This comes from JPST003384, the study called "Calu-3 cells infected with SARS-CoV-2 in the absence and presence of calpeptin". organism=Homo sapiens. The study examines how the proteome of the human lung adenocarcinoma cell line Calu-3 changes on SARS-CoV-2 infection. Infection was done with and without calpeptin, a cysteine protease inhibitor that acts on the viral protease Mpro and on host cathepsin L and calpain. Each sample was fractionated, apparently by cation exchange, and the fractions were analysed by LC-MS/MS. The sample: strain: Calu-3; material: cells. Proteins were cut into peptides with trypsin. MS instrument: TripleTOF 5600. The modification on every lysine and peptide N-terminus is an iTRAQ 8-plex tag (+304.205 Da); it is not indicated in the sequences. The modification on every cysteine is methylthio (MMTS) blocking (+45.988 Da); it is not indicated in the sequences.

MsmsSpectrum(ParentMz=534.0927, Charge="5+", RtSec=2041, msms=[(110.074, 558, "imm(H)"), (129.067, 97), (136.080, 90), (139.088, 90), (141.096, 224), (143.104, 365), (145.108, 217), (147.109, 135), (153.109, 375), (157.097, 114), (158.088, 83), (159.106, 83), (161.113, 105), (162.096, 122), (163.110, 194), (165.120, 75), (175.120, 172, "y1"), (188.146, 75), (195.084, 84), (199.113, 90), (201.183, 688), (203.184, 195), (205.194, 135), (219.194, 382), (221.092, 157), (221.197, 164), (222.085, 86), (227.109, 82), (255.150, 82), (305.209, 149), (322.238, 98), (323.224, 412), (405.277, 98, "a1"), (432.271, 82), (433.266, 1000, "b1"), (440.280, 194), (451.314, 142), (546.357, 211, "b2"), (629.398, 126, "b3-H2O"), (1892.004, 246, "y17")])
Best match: QLTQPETHFGREPAAAISRPR
Assignment confidence: uncertain
Measured neutral mass: 2665.427 Da